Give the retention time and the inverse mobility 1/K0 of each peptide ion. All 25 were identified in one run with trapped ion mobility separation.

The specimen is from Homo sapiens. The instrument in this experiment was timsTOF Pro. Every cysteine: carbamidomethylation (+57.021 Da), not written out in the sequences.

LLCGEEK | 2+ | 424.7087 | 17.9 min | 0.783
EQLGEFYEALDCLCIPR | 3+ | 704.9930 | 95.3 min | 0.963
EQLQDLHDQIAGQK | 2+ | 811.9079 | 38.7 min | 1.078
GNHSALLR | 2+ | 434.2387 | 6.2 min | 0.795
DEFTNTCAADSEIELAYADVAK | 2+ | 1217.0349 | 82.1 min | 1.316
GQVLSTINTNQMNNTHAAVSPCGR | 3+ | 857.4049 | 46.1 min | 0.988
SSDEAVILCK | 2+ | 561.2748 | 36.0 min | 0.883
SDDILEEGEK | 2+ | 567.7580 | 34.4 min | 0.865
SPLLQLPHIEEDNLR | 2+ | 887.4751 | 69.1 min | 1.174
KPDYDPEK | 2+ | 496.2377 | 11.5 min | 0.863
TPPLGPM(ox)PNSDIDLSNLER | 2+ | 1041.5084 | 67.7 min | 1.184
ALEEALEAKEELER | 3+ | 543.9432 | 48.5 min | 0.853
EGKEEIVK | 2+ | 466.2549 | 4.7 min | 0.850
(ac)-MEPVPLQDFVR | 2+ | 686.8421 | 93.9 min | 0.954
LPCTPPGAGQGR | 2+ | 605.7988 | 28.3 min | 0.919
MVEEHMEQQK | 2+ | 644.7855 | 17.3 min | 0.952
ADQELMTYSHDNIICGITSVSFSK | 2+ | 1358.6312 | 79.9 min | 1.332
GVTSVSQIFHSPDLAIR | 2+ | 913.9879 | 70.3 min | 1.209
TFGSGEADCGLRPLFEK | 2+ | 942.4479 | 58.5 min | 1.157
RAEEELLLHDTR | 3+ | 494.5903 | 32.0 min | 0.817
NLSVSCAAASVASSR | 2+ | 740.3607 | 45.6 min | 1.016
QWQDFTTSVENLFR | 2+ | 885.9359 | 96.6 min | 1.097
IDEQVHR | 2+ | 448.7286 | 10.4 min | 0.775
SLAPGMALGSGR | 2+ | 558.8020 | 43.6 min | 0.886
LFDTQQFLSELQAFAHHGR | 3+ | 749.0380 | 94.0 min | 0.963